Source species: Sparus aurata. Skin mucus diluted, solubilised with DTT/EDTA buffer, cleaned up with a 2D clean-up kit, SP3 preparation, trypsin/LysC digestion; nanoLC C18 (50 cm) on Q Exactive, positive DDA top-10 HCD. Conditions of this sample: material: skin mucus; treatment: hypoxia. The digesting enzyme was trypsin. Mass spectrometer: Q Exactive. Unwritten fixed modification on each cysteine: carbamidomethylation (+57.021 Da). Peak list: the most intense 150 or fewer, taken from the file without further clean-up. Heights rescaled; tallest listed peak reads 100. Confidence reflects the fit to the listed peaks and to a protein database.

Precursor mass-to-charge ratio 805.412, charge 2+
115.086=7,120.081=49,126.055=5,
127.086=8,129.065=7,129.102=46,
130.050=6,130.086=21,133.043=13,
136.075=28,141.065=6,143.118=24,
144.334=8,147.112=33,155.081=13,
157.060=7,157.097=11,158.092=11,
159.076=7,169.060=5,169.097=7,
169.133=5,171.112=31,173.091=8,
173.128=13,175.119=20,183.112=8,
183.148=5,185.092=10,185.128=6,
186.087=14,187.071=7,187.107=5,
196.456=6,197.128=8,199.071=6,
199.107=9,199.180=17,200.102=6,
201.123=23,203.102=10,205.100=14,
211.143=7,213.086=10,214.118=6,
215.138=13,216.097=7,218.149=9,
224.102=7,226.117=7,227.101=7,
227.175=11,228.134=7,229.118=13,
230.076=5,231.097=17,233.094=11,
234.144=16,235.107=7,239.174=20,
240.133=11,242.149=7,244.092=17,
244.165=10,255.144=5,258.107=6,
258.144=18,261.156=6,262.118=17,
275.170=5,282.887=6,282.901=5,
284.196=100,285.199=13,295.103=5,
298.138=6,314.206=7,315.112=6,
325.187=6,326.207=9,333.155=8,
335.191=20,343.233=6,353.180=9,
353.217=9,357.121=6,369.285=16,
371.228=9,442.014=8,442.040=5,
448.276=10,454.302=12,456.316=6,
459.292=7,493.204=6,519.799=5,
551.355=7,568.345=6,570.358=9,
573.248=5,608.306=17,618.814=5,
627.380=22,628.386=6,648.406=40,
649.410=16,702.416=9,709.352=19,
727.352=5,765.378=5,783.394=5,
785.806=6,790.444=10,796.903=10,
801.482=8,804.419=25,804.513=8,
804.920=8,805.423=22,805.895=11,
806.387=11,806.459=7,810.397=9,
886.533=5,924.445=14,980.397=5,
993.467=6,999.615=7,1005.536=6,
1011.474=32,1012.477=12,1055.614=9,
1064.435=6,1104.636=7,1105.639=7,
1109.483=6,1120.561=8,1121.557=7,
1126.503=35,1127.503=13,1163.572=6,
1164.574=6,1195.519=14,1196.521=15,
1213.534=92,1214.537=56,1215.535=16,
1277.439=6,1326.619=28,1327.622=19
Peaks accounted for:
mz,ion
147.112,y1
234.144,y2
335.191,y3
448.276,y4
608.306,y5
709.352,y6
810.397,y7
924.445,y8
1011.474,y9
1126.503,y10
1213.534,y11
1326.619,y12
171.112,b2
284.196,b3
129.102,y1-H2O
130.086,y1-NH3
993.467,y9-H2O
1109.483,y10-NH3
1195.519,y11-H2O
783.394,b8-NH3
143.118,a2
314.206,int LLS
371.228,int GLLS
133.043,immonium C(cam)
285.199,b3 isotope
1012.477,y9 isotope
1127.503,y10 isotope
1196.521,y11-H2O isotope
1214.537,y11 isotope
1215.535,y11 2nd isotope
1327.622,y12 isotope
Best candidate: LGLLSDSNTTCLTSK, probability 0.99
PTMs: only the fixed ones
Calculated monoisotopic mass: 1608.8029 Da
Bond coverage: 13 of 14
Protein: Mediator of RNA polymerase II transcription subunit 24 (MED24, A0A671W471)